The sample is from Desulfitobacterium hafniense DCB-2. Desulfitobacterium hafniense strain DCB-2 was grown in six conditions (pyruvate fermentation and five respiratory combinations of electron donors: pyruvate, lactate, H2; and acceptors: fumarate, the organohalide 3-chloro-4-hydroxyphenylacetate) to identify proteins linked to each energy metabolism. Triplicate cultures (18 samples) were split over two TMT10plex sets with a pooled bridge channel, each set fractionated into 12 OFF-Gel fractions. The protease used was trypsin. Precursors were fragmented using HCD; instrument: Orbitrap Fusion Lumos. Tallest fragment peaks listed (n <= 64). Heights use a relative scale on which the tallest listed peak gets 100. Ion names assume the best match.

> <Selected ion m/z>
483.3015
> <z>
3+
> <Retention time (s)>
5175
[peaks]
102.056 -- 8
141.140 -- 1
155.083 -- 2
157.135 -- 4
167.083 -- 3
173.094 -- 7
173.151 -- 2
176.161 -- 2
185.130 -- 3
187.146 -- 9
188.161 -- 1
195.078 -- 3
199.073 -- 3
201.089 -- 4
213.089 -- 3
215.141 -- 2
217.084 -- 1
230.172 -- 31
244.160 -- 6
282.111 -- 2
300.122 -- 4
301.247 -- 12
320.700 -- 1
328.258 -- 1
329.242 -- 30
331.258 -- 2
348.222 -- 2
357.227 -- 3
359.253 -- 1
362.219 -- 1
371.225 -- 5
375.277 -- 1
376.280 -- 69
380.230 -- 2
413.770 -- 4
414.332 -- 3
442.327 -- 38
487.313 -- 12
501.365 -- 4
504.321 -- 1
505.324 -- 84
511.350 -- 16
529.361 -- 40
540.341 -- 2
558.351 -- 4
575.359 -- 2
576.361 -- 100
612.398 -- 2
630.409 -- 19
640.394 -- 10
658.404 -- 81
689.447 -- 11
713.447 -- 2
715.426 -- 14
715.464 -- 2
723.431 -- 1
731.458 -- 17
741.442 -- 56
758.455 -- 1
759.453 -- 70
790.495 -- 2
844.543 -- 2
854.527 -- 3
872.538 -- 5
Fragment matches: immonium E at 102.056; internal LA-CO at 157.135; internal AE-CO at 173.094; internal LA at 185.130; internal TL-CO at 187.146; internal SE-H2O at 199.073; internal AE at 201.089; internal TL at 215.141; internal SE at 217.084; cleaved tag at 230.172; y2-H2O++ at 244.160; a1 at 301.247; b1 at 329.242; y1-NH3 at 359.253; y1 at 376.280; a2 at 414.332; b2 at 442.327; y2-H2O at 487.313; a3 at 501.365; y2 at 505.324; b3-H2O at 511.350; b3 at 529.361; y3-H2O at 558.351; y3 at 576.361; a4 at 630.409; b4-H2O at 640.394; b4 at 658.404; y4 at 689.447; a5 at 731.458; b5-H2O at 741.442; b5 at 759.453; y5 at 790.495; a6 at 844.543; b6-H2O at 854.527; b6 at 872.538
Sequence: (tmt)-VLSETLAEK(tmt) - 0.99
Formula: C59[13C]8H116N12[15N]2O20 | Calculated mass: 1446.8699 Da | Matched intensity: 91% | Backbone bonds with an ion: 8 of 8 | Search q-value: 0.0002 | Protein match: Serine hydroxymethyltransferase (glyA, B8FZ69) | Protein positions: 295-303 | Measured neutral mass: 1446.883 Da